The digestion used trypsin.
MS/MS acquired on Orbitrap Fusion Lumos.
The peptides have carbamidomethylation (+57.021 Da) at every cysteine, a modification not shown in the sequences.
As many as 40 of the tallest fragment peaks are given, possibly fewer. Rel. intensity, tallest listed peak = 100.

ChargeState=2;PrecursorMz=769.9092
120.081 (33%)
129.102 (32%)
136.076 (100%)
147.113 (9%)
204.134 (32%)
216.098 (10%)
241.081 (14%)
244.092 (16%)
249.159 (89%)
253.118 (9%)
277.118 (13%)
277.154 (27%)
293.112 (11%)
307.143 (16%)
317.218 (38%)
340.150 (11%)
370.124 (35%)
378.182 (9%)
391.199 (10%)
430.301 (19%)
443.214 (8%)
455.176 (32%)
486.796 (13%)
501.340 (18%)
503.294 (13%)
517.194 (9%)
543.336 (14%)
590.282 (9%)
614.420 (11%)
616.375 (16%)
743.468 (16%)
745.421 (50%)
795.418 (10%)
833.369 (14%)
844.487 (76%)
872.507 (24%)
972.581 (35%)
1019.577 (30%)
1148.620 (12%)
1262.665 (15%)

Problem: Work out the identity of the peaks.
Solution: 147.113 -> y1, 204.134 -> y2, 317.218 -> y3, 430.301 -> y4, 501.340 -> y5, 614.420 -> y6, 743.468 -> y7, 872.507 -> y8, 1019.577 -> y9, 1148.620 -> y10, 1262.665 -> y11, 277.154 -> b2, 391.199 -> b3, 129.102 -> y1-H2O, 249.159 -> a2, 216.098 -> internal NE-CO, 244.092 -> internal NE, 277.118 -> internal EF, 443.214 -> internal EELA, 120.081 -> imm. F, 136.076 -> imm. Y

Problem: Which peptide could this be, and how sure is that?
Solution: YLNEFEELAILGK, 99%

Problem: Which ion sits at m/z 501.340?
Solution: It is y5 at m/z 501.340: the last 5 residues (AILGK), charge 1+.